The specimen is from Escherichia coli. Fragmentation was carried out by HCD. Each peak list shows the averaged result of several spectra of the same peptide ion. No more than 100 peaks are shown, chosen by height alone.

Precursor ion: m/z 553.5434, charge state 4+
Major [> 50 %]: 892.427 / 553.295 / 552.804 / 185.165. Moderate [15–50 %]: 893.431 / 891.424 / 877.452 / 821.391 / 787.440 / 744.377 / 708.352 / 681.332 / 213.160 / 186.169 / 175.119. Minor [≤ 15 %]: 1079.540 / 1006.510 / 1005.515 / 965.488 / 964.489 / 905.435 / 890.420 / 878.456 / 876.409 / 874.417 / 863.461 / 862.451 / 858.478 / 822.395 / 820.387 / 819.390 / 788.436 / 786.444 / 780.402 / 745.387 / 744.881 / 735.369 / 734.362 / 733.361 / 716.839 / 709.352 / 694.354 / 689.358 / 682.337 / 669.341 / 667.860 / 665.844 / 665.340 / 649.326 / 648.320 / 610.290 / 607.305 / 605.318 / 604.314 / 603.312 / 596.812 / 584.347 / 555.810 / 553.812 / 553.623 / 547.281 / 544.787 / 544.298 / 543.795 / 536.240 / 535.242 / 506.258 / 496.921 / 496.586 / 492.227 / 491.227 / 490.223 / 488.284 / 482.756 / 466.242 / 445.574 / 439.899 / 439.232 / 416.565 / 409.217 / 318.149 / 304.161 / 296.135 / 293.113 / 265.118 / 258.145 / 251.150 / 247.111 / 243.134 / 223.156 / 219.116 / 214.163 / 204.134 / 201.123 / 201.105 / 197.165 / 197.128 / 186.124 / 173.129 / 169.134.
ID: KIDGGIKDSPVHSPVASNYAR 0.99
Modifications: none
Molecular formula: C96H155N29O31
Share of listed intensity explained: 17%
Bonds covered: 9 of 20
Order taken from the database: K1-I6, K7-V11, S17-N18, Y19-A20
Fragment assignments: y8 = 877.452 | y6 = 681.332 | y1 = 175.119 | y9 = 964.489 | y5 = 610.290 | y7 = 780.402 | y9 2+ = 482.756 | y8 isotope = 878.456 | b11 2+ = 555.810 | y8 2+ = 439.232 | y6 isotope = 682.337 | y3 = 409.217 | y9 isotope = 965.488 | b13 2+ = 667.860 | b13 3+ = 445.574 | y16-NH3 2+ = 862.451 | b12 3+ = 416.565 | b6 = 584.347 | VAS internal = 258.145